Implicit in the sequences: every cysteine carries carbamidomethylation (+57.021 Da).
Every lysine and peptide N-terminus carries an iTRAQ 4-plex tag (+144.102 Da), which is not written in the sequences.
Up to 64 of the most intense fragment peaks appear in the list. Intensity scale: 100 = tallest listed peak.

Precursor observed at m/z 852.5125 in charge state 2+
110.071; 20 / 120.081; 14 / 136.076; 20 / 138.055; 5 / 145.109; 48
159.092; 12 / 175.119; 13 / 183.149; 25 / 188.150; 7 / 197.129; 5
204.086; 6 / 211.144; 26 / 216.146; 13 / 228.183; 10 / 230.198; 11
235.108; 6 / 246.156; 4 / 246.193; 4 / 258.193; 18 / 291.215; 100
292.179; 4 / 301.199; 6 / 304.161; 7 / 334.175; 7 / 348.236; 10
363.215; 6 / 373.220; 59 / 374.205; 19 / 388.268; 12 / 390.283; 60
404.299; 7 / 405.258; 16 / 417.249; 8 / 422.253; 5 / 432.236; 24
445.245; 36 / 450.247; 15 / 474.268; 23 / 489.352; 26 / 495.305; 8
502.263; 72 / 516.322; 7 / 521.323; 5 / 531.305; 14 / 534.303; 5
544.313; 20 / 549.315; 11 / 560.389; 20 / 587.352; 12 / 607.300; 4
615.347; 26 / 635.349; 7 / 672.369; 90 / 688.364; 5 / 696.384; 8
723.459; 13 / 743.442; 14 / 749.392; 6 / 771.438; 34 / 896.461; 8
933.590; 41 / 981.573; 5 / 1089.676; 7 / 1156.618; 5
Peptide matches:
1) LDELGVPLYAVVK | 99%
PTMs: only the fixed ones
Chemical formula: C75[13C]6H134N16[15N]2O21
Intensity explained: 72%
Bond coverage: 11 of 12
From protein: Peroxiredoxin-like 2A (Prxl2a, Q9CYH2)
Location: 91-103
Taxon: Mus musculus
Neutral mass: 1703.010 Da
Residues the ladder does not order: P7-L8
Identified fragments:
110.071; 20 unassigned / 120.081; 14 unassigned / 136.076; 20 imm(Y) / 138.055; 5 unassigned / 145.109; 48 cleaved tag
159.092; 12 unassigned / 175.119; 13 unassigned / 183.149; 25 internal PL-CO / 188.150; 7 unassigned / 197.129; 5 internal VP
204.086; 6 unassigned / 211.144; 26 internal PL / 216.146; 13 unassigned / 228.183; 10 unassigned / 230.198; 11 a1
235.108; 6 internal YA / 246.156; 4 unassigned / 246.193; 4 unassigned / 258.193; 18 b1 / 291.215; 100 y1
292.179; 4 unassigned / 301.199; 6 unassigned / 304.161; 7 unassigned / 334.175; 7 internal YAV / 348.236; 10 unassigned
363.215; 6 unassigned / 373.220; 59 b2 / 374.205; 19 internal PLY / 388.268; 12 unassigned / 390.283; 60 y2
404.299; 7 unassigned / 405.258; 16 unassigned / 417.249; 8 unassigned / 422.253; 5 unassigned / 432.236; 24 unassigned
445.245; 36 internal PLYA / 450.247; 15 unassigned / 474.268; 23 a3 / 489.352; 26 y3 / 495.305; 8 unassigned
502.263; 72 b3 / 516.322; 7 unassigned / 521.323; 5 unassigned / 531.305; 14 unassigned / 534.303; 5 unassigned
544.313; 20 internal PLYAV / 549.315; 11 unassigned / 560.389; 20 y4 / 587.352; 12 a4 / 607.300; 4 unassigned
615.347; 26 b4 / 635.349; 7 unassigned / 672.369; 90 b5 / 688.364; 5 unassigned / 696.384; 8 unassigned
723.459; 13 y5 / 743.442; 14 a6 / 749.392; 6 unassigned / 771.438; 34 b6 / 896.461; 8 unassigned
933.590; 41 y7 / 981.573; 5 b8 / 1089.676; 7 y9 / 1156.618; 5 unassigned

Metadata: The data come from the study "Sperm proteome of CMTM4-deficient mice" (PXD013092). Taxonomy: Mus musculus. The sample: material: sperm; itraq mix: Cmtm4 knockout and wild type. Digestion protease: trypsin. Instrument of acquisition: Q Exactive.